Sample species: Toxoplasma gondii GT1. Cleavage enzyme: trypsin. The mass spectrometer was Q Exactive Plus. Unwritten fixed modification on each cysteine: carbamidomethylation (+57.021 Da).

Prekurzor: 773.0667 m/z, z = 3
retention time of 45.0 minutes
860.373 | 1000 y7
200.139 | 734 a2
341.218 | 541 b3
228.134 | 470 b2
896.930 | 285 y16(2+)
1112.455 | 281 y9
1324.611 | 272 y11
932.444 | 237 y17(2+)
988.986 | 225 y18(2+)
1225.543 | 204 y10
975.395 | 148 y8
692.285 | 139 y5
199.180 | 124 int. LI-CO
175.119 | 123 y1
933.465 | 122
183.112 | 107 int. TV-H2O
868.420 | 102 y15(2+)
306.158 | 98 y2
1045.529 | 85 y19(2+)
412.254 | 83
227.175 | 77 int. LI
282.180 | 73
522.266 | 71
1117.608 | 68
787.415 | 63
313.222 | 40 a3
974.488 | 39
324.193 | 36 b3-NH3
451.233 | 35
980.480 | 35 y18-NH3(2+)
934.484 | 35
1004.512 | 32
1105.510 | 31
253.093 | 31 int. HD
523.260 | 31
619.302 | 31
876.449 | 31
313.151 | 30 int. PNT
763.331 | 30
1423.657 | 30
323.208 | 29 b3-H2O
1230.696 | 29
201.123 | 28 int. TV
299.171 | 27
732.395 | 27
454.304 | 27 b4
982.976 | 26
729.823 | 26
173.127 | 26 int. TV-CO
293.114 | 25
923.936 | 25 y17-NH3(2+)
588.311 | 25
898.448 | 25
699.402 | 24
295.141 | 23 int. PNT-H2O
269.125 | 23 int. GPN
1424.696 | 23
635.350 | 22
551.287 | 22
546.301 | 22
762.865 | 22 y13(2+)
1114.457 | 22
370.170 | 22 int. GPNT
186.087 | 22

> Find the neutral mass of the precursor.
The calculation (m/z − 1.00728) × 3 returns 2316.178 Da.

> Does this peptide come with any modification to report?
None to report.

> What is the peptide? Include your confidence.
  NLILAGPNTVVLHDPAPCEMR (secure)

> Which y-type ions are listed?
y1, y2, y5, y7, y8, y9, y10, y11, y13, y15, y16, y17, y18 and y19.

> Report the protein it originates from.
E1 ubiquitin-activating enzyme (TGGT1_290290, S7UQ93), residues 54 to 74.